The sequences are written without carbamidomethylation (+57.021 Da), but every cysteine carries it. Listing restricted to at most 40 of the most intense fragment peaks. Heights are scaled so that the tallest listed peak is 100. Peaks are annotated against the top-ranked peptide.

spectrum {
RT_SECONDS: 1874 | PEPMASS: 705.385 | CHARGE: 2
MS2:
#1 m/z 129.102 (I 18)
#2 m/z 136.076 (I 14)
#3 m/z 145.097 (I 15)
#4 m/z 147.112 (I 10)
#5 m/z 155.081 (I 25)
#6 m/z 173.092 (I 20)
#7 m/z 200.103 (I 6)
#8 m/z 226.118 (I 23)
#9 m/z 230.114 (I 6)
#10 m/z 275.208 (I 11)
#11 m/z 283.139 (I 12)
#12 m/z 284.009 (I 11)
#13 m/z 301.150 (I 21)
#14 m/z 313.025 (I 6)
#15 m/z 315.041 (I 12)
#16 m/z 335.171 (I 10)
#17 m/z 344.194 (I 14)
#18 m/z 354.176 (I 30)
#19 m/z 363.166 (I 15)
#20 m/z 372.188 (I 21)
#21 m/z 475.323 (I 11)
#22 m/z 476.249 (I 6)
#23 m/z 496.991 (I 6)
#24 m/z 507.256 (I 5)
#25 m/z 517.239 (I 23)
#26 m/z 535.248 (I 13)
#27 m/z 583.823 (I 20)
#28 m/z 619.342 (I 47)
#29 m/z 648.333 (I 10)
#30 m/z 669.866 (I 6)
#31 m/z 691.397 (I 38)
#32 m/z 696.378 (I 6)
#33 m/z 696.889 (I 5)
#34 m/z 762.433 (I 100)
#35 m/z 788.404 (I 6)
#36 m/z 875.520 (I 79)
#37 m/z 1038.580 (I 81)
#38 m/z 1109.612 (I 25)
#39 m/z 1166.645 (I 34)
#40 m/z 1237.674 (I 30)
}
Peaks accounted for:
- y1 +K, 147.112
- y2 +K, 275.208
- y4 +TV, 475.323
- y6 +SQ[Deamidated], 691.397
- y7 +A, 762.433
- y8 +I, 875.520
- y9 +Y, 1038.580
- y10 +A, 1109.612
- y11 +G, 1166.645
- y11++, 583.823
- y12 +A, 1237.674
- y12++, 619.342
- y13++ +T, 669.866
- b2 +AT, 173.092
- b4 +AG, 301.150
- b5 +A, 372.188
- b6 +Y, 535.248
- b7 +I, 648.333
- y1-H2O, 129.102
- b2-H2O, 155.081
- b3-H2O, 226.118
- b4-H2O, 283.139
- b5-H2O, 354.176
- b6-H2O, 517.239
- a2, 145.097
- a5, 344.194
- a6, 507.256
- parent-H2O++, 696.378
- int(AGA), 200.103
- int(TAG), 230.114
- int(AGAY), 363.166
- immonium Y, 136.076
Sequences that fit:
1. ATAGAYIASQ[Deamidated]TVKK, 0.99
Modifications: deamidation on Q10
Protein: Proteasome subunit beta type-5 (PSMB5, P28074)
Organism: Homo sapiens
Precursor neutral mass: 1408.755 Da

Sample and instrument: Material from Homo sapiens was analysed. Protein cleavage by trypsin. Which fragmentation method? HCD.